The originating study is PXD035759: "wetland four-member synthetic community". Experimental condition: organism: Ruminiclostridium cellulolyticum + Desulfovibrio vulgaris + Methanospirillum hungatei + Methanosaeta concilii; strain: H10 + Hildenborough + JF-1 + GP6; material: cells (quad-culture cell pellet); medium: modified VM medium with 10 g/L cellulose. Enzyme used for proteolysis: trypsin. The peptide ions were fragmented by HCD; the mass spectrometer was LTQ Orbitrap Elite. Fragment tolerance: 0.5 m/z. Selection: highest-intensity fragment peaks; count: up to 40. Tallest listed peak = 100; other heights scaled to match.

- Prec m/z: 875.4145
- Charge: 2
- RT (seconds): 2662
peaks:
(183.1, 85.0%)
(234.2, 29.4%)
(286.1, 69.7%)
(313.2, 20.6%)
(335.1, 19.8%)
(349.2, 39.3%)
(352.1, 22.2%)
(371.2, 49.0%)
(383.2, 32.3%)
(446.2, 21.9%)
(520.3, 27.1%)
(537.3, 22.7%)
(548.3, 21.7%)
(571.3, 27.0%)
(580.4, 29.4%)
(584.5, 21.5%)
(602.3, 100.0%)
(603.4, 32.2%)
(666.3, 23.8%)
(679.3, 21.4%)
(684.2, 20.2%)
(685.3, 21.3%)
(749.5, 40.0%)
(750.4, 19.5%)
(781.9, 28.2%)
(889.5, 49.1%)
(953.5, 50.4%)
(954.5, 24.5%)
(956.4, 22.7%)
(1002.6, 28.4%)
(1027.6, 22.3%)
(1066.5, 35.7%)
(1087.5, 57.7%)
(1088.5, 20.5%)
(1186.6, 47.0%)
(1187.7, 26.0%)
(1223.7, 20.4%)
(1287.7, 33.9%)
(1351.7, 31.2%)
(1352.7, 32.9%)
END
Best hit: MGPIGDLLGM(+15.99)M(+15.99)PGVDSK (99%)
Theoretical neutral mass: 1748.8147 Da; Precursor error: -0.2 ppm; Backbone bonds with an ion: 9 of 16; From protein: Signal recognition particle protein (ffh, B8I7T1); Protein positions: 344-360; Species: Ruminiclostridium cellulolyticum
Annotation:
m/z 234.2: y2
m/z 286.1: b3
m/z 349.2: y3
m/z 371.2: a4
m/z 571.3: b6
m/z 602.3: y6
m/z 603.4: y6 isotope
m/z 666.3: b7-18
m/z 684.2: b7
m/z 749.5: y7
m/z 750.4: y7 isotope
m/z 953.5: y9
m/z 954.5: y9 isotope
m/z 1066.5: y10
m/z 1351.7: y13
m/z 1352.7: y13 isotope